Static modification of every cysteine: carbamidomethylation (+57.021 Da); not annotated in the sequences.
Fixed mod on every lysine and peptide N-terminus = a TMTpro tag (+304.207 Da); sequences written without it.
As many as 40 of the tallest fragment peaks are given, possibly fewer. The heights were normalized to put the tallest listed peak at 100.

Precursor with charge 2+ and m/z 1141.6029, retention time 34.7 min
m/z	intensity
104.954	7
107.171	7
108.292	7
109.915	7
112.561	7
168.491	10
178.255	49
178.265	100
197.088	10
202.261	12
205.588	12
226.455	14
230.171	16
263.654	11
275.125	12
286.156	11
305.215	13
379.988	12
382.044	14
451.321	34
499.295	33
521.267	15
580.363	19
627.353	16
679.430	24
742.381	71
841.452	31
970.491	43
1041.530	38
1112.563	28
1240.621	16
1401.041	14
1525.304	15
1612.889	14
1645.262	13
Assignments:
451.321	y(1)
580.363	y(2)
679.430	y(3)
499.295	b(2)
627.353	b(3)
742.381	b(4)
841.452	b(5)
970.491	b(6)
1041.530	b(7)
521.267	b(7)^2
1112.563	b(8)
1240.621	b(9)
305.215	whole tag
Candidate peptides:
#1 GHQDVEAAQAEYVEK	firm, 99%
Chemical formula: C87[13C]14H158N22[15N]4O33 | Precursor error: +3.4 ppm | Matched intensity: 50% | Species: Mus musculus | Neutral mass: 2281.191 Da | Order not shown by the fragments: G1-H2, A10-Y12

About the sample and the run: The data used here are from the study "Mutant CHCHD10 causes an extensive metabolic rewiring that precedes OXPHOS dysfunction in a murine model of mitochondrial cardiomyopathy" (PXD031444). Sample: Mus musculus. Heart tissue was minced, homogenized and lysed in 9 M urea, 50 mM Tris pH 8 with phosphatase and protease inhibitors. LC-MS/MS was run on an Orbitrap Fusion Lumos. The sample: material: heart. Enzymatic digestion was performed using trypsin. The instrument was Orbitrap Fusion Lumos, and the fragmentation method was HCD.